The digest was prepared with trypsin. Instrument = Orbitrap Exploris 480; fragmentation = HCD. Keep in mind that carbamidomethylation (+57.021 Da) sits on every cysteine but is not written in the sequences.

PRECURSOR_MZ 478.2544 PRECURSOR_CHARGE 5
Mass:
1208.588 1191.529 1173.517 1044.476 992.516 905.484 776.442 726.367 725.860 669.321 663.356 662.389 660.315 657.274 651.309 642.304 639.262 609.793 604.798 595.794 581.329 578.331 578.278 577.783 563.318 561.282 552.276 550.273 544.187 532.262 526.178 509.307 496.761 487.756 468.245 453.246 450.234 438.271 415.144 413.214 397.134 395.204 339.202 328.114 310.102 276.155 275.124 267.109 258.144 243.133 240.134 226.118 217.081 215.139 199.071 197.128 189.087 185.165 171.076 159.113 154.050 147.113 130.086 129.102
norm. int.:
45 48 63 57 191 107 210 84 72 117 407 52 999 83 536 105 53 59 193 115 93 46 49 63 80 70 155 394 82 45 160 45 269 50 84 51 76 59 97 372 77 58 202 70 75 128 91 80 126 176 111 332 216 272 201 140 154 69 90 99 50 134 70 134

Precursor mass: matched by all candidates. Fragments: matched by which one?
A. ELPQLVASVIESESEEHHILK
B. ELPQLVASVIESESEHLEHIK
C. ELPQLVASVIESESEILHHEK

C - ELPQLVASVIESESEILHHEK. A count of matched b and y ions gives 14 for A, 14 for B and 18 for C.

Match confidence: 0.99
Fragment ions:
| m/z | ion |
|---|---|
| 129.102 | y1-H2O |
| 130.086 | y1-NH3 |
| 147.113 | y1 |
| 189.087 | internal ES-CO |
| 199.071 | internal ES-H2O |
| 215.139 | a2 |
| 217.081 | internal ES |
| 226.118 | internal PQ |
| 243.133 | b2 |
| 258.144 | y2-H2O |
| 267.109 | internal HE |
| 275.124 | internal HH |
| 276.155 | y2 |
| 339.202 | internal LPQ |
| 395.204 | y3-H2O |
| 413.214 | y3 |
| 438.271 | internal PQLV |
| 450.234 | b4-H2O |
| 453.246 | y7 2+ |
| 468.245 | b4 |
| 487.756 | y8-H2O 2+ |
| 496.761 | y8 2+ |
| 509.307 | internal PQLVA |
| 532.262 | y4-H2O |
| 550.273 | y4 |
| 552.276 | y9-H2O 2+ |
| 561.282 | y9 2+ |
| 563.318 | b5-H2O |
| 581.329 | b5 |
| 595.794 | y10-H2O 2+ |
| 604.798 | y10 2+ |
| 660.315 | y11-H2O 2+ |
| 662.389 | b6-H2O |
| 663.356 | y5 |
| 669.321 | y11 2+ |
| 725.860 | y12 2+ |
| 726.367 | y12 2+ isotope |
| 776.442 | y6 |
| 905.484 | y7 |
| 992.516 | y8 |
| 1208.588 | y10 |